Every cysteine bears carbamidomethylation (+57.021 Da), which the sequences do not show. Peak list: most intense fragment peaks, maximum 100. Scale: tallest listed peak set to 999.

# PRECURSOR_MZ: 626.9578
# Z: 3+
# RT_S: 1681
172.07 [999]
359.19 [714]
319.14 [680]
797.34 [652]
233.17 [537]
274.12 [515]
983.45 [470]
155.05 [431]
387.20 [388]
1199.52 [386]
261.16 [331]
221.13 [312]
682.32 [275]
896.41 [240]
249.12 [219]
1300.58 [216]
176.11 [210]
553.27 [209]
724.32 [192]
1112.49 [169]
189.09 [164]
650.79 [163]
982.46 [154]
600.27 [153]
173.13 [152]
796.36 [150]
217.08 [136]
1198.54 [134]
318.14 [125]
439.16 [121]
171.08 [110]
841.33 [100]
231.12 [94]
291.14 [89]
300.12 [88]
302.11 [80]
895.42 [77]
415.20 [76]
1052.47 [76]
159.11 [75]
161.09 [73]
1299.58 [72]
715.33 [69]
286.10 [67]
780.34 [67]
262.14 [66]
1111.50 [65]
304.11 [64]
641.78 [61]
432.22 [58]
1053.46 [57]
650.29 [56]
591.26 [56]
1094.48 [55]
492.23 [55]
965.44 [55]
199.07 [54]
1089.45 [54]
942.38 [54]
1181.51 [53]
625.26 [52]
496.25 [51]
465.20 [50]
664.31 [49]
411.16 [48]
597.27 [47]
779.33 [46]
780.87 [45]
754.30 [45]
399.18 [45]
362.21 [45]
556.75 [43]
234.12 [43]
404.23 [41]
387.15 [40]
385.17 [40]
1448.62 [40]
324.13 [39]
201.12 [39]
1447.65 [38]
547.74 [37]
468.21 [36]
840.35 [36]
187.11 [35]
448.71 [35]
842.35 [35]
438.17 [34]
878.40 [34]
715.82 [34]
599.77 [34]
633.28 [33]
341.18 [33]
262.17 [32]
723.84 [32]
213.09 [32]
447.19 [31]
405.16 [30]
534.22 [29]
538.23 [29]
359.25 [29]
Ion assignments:
262.14	y2
359.19	y3
496.25	y4
553.27	y5
682.32	y6
797.34	y7
399.18	y7 2+
448.71	y8 2+
492.23	y9 2+
1112.49	y10
556.75	y10 2+
1199.52	y11
600.27	y11 2+
1300.58	y12
650.79	y12 2+
1447.65	y13
724.32	y13 2+
780.87	y14 2+
172.07	b2
319.14	b3
432.22	b4
896.41	b8
983.45	b9
341.18	y3-H2O
664.31	y6-H2O
779.33	y7-H2O
1094.48	y10-H2O
547.74	y10-H2O 2+
1181.51	y11-H2O
591.26	y11-H2O 2+
641.78	y12-H2O 2+
715.33	y13-H2O 2+
715.82	y13-NH3 2+
155.05	b2-NH3
302.11	b3-NH3
415.20	b4-NH3
878.40	b8-H2O
965.44	b9-H2O
291.14	a3
404.23	a4
159.11	SV-CO internal
161.09	TS-CO internal
171.08	TS-H2O internal
187.11	SV internal
189.09	TS internal
213.09	PD internal
221.13	FT-CO internal
231.12	FT-H2O internal
233.17	FL-CO internal
249.12	FT internal
261.16	FL internal
286.10	SES-H2O internal
304.11	SES internal
324.13	EGH internal
362.21	LFT internal
405.16	TSES internal
439.16	N[Deamidated]EGH internal
465.20	FTSE internal
Candidate: GNFLFTSESVN[Deamidated]EGHPDK
Assignment confidence: near certain
PTMs: deamidation on N11
Formula: C82H119N21O30
Error: +4.5 ppm
Matched intensity: 73%
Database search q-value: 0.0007
Measured neutral mass: 1877.852 Da
Order not fixed by the main ion series: G1-N2, D16-K17

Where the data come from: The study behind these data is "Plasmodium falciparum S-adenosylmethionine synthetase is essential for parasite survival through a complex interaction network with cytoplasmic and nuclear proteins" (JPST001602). Recorded for this sample: organism: Plasmodium falciparum; strain: NF54; extract: streptavidin pull-down of biotinylated proteins; method: nanoLC-MS/MS Orbitrap Exploris 480 DDA positive mode. enzyme=trypsin. Fragmentation = HCD.